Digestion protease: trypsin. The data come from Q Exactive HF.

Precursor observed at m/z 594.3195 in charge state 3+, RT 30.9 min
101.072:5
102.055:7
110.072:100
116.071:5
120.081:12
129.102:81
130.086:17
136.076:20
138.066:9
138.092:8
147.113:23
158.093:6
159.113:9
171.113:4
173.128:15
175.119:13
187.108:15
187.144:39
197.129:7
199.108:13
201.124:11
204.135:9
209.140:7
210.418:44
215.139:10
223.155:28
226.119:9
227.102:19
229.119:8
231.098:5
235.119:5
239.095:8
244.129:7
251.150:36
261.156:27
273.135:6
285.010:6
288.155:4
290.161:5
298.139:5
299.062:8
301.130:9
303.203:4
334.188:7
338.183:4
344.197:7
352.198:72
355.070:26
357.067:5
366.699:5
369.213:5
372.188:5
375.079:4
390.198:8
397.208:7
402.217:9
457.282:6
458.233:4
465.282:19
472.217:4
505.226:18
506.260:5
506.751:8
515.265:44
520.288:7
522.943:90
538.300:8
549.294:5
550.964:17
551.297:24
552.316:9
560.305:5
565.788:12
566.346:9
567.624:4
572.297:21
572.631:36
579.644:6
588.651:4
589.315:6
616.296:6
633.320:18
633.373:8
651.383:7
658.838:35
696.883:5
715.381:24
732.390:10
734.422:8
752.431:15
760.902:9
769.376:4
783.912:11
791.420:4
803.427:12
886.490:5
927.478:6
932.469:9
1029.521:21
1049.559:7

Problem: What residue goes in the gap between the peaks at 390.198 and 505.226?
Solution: The observed gap, 115.028, agrees with the residue mass of aspartate (D), 115.027.

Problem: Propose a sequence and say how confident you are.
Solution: TLHISVTPEAVKDENK (prob. 99%)

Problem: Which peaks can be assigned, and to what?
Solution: 110.072 (immonium H), 522.943 (y14+++), 129.102 (y1-H2O), 352.198 (b3), 515.265 (y9++), 187.144 (a2), 251.150 (int(LH)), 658.838 (y12++), 223.155 (int(LH-CO)), 261.156 (y2), 715.381 (y13++), 147.113 (y1), 1029.521 (y9), 465.282 (b4), 227.102 (int(PE)), 633.320 (y5), 505.226 (y4), 130.086 (y1-NH3), 173.128 (int(IS-CO)), 752.431 (b7), 187.108 (int(SV)), 199.108 (int(TP)), 803.427 (y7), 565.788 (y10++), 783.912 (y14++), 201.124 (int(IS)), 215.139 (b2), 732.390 (y6), 159.113 (int(SV-CO)), 932.469 (y8), 402.217 (y7++), 760.902 (b14++), 552.316 (b5), 390.198 (y3), 734.422 (b7-H2O), 633.373 (b6-H2O), 506.751 (y9-NH3++), 397.208 (int(PEAV)), 334.188 (b3-H2O), 244.129 (y2-NH3), 197.129 (b2-H2O), 1049.559 (b10), 102.055 (immonium E), 651.383 (b6), 616.296 (y5-NH3), 298.139 (int(PEA)), 366.699 (y6++), 372.188 (y3-H2O), 506.260 (y9-H2O++), 288.155 (int(SVT)), 338.183 (int(HIS)), 171.113 (int(AV))